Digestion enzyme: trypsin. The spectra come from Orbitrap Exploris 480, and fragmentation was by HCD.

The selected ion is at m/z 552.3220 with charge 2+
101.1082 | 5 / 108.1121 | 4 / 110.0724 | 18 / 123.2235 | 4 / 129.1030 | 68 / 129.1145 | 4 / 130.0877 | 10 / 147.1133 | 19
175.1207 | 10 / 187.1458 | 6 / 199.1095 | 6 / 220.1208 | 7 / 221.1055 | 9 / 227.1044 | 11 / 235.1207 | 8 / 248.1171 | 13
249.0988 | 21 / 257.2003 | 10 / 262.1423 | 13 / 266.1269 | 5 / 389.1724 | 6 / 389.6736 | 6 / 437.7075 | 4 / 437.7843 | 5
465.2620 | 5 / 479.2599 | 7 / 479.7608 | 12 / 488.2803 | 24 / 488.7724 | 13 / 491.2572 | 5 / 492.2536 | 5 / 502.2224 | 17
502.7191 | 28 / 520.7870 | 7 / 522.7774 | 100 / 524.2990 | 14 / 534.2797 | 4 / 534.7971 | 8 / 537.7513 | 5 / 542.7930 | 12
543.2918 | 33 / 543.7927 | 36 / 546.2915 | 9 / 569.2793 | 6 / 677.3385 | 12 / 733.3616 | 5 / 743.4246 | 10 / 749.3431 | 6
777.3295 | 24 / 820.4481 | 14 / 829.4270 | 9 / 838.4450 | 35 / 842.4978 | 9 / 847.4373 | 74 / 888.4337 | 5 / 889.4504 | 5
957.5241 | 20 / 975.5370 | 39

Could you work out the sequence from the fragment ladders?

Precursor record: m/z 552.3220 | charge 2+ | neutral mass 1102.629 Da.

y series, C-terminal residue first, counted from water plus a proton (19.018):
y1 147.1133: +128.0955 = K
y2 262.1423: +115.0290 = D
y 546.2915: +284.1492 = a gap that may be Q + R (this step gives no order)
y 677.3385: +131.0470 = M
y 847.4373: +170.0988 = a gap that may be A + V, or G + L/I (this step gives no order)
y 975.5370: +128.0997 = K
Intact peptide (MH+) less the final y ion: 128.10 = K

Beginning at a proton (1.007), read the b ions from the N-terminus:
b2 257.2003: +256.1930 = a mass that would fit K + K
b 743.4246: +486.2243 = a gap (residues unknown)
b 842.4978: +99.0732 = V
b 957.5241: +115.0263 = D
From the final b ion to the whole peptide (MH+ minus water): 128.10 = K

Given the precursor mass, the b ion at 743.4246 and the y ion at 546.2915 break bonds that are 185.07 apart: a gap that may be A + N, or G + Q (this step gives no order)

These steps get as far as KK{170.0988}M{185.07}VDK, leaving the gaps open.

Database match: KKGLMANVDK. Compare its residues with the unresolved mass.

- GL: calculated 170.106, observed 170.0988
- AN: calculated 185.080, observed 185.07
The whole peptide comes to 1102.617 Da, against 1102.629 measured.

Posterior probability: 0.99
Assigned peaks: [(847.4373, "y8"), (129.1030, "y1-18"), (975.5370, "y9"), (957.5241, "b9"), (147.1133, "y1"), (262.1423, "y2"), (677.3385, "y6"), (479.7608, "y9-17(2+)"), (257.2003, "b2"), (130.0877, "y1-17"), (743.4246, "b7"), (842.4978, "b8"), (829.4270, "y8-18"), (546.2915, "y5"), (479.2599, "b9(2+)"), (101.1082, "a1")]